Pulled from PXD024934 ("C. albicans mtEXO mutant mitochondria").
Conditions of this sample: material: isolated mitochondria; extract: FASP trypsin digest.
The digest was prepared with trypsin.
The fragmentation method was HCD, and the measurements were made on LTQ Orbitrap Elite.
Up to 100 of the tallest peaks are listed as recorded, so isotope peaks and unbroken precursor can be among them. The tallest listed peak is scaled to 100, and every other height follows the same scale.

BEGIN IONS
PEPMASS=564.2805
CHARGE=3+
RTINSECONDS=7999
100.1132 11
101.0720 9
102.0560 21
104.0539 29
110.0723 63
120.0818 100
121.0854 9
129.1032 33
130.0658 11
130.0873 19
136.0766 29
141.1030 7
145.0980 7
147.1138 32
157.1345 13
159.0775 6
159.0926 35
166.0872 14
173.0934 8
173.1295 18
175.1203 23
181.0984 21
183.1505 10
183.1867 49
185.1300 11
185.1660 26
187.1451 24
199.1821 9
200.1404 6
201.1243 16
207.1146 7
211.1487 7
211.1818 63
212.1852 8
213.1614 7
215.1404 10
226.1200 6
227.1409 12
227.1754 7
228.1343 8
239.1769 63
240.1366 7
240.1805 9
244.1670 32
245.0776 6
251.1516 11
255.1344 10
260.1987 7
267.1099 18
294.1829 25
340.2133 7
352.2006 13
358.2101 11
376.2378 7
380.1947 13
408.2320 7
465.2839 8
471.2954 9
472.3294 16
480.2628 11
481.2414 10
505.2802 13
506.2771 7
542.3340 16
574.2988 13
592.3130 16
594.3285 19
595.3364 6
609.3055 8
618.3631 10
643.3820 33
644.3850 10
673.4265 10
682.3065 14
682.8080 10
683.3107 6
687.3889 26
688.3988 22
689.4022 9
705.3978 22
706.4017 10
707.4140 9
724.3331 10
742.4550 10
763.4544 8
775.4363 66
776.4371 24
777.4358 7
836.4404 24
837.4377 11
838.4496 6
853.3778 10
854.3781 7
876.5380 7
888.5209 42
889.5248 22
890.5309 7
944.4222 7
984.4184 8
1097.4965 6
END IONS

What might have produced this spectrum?
ITIHEIMEDEWFK (99%)

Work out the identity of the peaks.
immonium E 102.06; immonium M 104.05; immonium H 110.07; immonium F 120.08; immonium F isotope 121.09; y1-H2O 129.10; y1-NH3 130.09; y1 147.11; immonium W 159.09; a2 187.15; b2 215.14; y2 294.18; TIH internal 352.20; IHE internal 380.19; b4 465.28; y3 480.26; TIHE internal 481.24; b5 594.33; b5 isotope 595.34; y4 609.31; y10++ 682.31; y10++ isotope 682.81; y10++ 2nd isotope 683.31; b6 707.41; y5 724.33; y6 853.38; y6 isotope 854.38; y7 984.42; y8 1097.50

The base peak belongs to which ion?
Assignment for m/z 120.0818: immonium F, i.e. the immonium ion of phenylalanine.

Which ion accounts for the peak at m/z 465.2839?
You are looking at b4 at m/z 465.2839, which corresponds to the first 4 residues (ITIH), charge 1+.